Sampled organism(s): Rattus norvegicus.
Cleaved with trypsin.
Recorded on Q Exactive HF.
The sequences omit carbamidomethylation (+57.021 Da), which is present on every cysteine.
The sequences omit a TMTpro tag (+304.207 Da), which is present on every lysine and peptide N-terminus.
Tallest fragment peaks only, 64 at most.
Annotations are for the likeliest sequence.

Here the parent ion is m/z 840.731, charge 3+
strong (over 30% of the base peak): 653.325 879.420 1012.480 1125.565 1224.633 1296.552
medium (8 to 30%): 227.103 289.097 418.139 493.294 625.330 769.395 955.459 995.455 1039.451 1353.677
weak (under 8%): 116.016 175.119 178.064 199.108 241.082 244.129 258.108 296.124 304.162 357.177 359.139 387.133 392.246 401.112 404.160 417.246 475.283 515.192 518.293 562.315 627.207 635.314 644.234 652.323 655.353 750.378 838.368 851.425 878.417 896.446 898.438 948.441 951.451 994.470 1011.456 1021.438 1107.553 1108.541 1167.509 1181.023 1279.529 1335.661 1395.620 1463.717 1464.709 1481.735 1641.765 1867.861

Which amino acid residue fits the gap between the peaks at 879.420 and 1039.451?
The interval measures 160.031 and matches cysteine (C) with carbamidomethylation, residue mass 160.031.

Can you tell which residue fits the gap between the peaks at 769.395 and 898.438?
A gap of 129.043 fits glutamate (E), residue mass 129.043.

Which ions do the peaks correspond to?
  175.12 y1 +R
  304.16 y2 +E
  417.25 y3 +L
  518.29 y4 +T
  655.35 y5 +H
  769.40 y6 +N
  898.44 y7 +E
  955.46 y8 +G
  1012.48 y9 +G
  1125.57 y10 +I
  1224.63 y11 +V
  1353.68 y12 +E
  1481.74 y13 +Q
  1641.77 y14 +C
  1867.86 y16 +PE
  392.25 b1 +S
  493.29 b2 +T
  653.33 b3 +C
  750.38 b4 +P
  879.42 b5 +E
  1039.45 b6 +C
  1167.51 b7 +Q
  1296.55 b8 +E
  1395.62 b9 +V
  994.47 y9-H2O
  995.46 y9-NH3
  1107.55 y10-H2O
  1108.54 y10-NH3
  1335.66 y12-H2O
  1463.72 y13-H2O
  1464.71 y13-NH3
  475.28 b2-H2O
  635.31 b3-H2O
  1021.44 b6-H2O
  1279.53 b8-NH3
  625.33 a3
  851.43 a5
  1011.46 a6
  199.11 internal-PE-CO
  227.10 internal-PE
  258.11 internal-QE
  289.10 internal-CQ
  357.18 internal-QEV
  359.14 internal-TCP
  387.13 internal-CPE
  418.14 internal-ECQ
  515.19 internal-PECQ
  644.23 internal-PECQE

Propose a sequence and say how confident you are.
#1 STCPECQEVIGGENHTLER	99%

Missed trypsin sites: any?
None present.

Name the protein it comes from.
NFX1-type zinc finger-containing protein 1 (Znfx1, Q7TP99), residues 1968 to 1986.

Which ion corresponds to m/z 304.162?
For m/z 304.162, the assignment is y2: the last 2 residues (ER), charge 1+.